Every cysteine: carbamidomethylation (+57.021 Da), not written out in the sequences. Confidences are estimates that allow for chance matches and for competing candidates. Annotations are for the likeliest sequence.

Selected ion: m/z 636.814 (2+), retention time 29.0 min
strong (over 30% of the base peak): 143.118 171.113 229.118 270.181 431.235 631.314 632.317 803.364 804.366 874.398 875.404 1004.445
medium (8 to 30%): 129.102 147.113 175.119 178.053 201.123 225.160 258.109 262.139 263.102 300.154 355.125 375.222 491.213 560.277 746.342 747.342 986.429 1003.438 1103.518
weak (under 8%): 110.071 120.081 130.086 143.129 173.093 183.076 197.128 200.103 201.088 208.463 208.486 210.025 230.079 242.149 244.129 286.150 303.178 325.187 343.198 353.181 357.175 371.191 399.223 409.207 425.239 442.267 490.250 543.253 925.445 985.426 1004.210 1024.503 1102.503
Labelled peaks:
y1 +R 175.12
y2 +Q 303.18
y4 +GA 431.24
y5 +E 560.28
y6 +A 631.31
y7 +D 746.34
y8 +G 803.36
y9 +A 874.40
y10 +E 1003.44
y11 +V 1102.50
b2 +GL 171.11
b3 +V 270.18
b4 +E 399.22
y2-17 286.15
y5-17 543.25
y10-18 985.43
a2 143.12
int EAG 258.11
int VEA 300.15
int VEAG 357.18
Possible peptides:
1) GLVEAGDAEGAQR - very high
Modified residues: none | Elemental formula: C51H85N17O21 | Monoisotopic mass: 1271.6106 Da | Share of listed intensity explained: 39% | Bond coverage: 10 of 12 | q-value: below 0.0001 | Protein match: NAD-dependent aldehyde dehydrogenase (RAM_04495, A0A9R0NRR8) | Organism: Amycolatopsis mediterranei | Neutral mass: 1271.613 Da | Order not shown by the fragments: G1-L2, G10-A11

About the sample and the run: The sample was sourced from Amycolatopsis mediterranei S699. Experimental condition: material: cells. Protease: trypsin. The spectra were recorded on Q Exactive.